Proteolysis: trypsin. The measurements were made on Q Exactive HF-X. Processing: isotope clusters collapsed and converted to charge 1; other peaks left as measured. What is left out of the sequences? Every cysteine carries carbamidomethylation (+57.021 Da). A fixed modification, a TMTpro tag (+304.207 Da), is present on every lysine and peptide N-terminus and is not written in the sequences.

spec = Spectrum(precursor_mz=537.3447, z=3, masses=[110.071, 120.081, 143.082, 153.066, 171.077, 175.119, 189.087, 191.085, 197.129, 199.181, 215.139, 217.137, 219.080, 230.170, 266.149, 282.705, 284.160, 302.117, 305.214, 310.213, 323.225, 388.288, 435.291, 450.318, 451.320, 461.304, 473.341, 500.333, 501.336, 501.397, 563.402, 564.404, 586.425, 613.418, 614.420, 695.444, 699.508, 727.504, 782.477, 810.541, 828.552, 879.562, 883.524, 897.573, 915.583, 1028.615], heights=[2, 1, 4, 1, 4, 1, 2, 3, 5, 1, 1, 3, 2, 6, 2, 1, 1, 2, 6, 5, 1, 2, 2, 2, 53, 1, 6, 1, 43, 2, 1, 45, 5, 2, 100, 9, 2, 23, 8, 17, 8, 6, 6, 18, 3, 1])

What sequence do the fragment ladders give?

For precursor m/z 537.3447 and charge 3+: neutral mass 1609.012 Da.

The y series is read from the C-terminus and starts from water plus a proton (19.018):
y1 451.320: +432.302 = K(+304.21)
y2 564.404: +113.084 = L/I
y3 695.444: +131.040 = M
y4 782.477: +87.033 = S
y5 883.524: +101.047 = T
From the end of the y ladder to the whole peptide (MH+): 726.50 = a gap of unknown composition

Reading the b ions from the N-terminus, with a proton (1.007) as the start:
b2 501.336: +500.329 = a gap that fits P + V, after taking off the terminal +304.21 (order open)
b3 614.420: +113.084 = L/I
b4 727.504: +113.084 = L/I
b5 828.552: +101.048 = T
b6 915.583: +87.031 = S
Step from the final b ion to the whole peptide (MH+ - H2O): 676.43 = a gap of unknown composition

Combined: <500.329>LLTSMLK. These steps give only the mass of each gap. L stands for leucine or isoleucine, which have the same mass.

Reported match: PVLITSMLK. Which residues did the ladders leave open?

Gap 500.329 -> [TMTpro]-PV (500.328)
Peptide mass: 1609.013 Da (calculated).

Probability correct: 99%
Ion assignments:
  171.077 internal TS-H2O
  189.087 internal TS
  191.085 internal SM-CO
  197.129 internal IT-H2O
  215.139 internal IT
  219.080 internal SM
  282.705 y2++
  305.214 cleaved tag
  451.320 y1
  473.341 a2
  501.336 b2
  564.404 y2
  586.425 a3
  614.420 b3
  695.444 y3
  699.508 a4
  727.504 b4
  782.477 y4
  810.541 b5-H2O
  828.552 b5
  883.524 y5
  897.573 b6-H2O
  915.583 b6
  1028.615 b7-H2O